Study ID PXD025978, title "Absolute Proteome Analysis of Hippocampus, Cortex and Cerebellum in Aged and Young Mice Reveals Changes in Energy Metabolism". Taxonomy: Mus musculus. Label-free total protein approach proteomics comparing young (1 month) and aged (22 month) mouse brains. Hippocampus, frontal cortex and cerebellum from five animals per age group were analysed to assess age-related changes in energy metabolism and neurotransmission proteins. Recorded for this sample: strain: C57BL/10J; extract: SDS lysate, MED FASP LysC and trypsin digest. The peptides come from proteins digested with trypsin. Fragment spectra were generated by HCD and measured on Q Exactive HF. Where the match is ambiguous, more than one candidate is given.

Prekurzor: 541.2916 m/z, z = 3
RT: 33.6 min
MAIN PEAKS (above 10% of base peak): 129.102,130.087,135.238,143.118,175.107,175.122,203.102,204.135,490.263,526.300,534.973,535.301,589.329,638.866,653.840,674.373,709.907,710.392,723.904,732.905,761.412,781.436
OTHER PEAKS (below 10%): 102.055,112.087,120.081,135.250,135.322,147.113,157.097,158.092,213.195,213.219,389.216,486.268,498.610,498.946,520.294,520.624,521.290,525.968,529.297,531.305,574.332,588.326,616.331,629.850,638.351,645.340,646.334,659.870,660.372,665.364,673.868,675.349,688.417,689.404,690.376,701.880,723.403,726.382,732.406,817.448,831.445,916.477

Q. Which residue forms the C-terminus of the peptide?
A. Lysine [K].

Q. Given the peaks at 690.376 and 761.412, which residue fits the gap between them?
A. Between the peaks lies a gap of 71.036, matching alanine (A), for which the residue mass is 71.037.

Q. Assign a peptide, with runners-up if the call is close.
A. TTICGKGLSATVTGGQK
Conf.: confident
Runners-up: none close

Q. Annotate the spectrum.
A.
ion	m/z
y5	490.26
y15 2+	710.39
y1-NH3	130.09
y1-H2O	129.10
y6	589.33
b2	203.10
y8	761.41
a2	175.11
y14 2+	653.84
y1	147.11
y4	389.22
y7	690.38
y14-NH3 2+	645.34
y15-NH3 2+	701.88

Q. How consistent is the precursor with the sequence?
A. Theory gives m/z 541.2908; the error is then +1.5 ppm.

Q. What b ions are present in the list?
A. b2.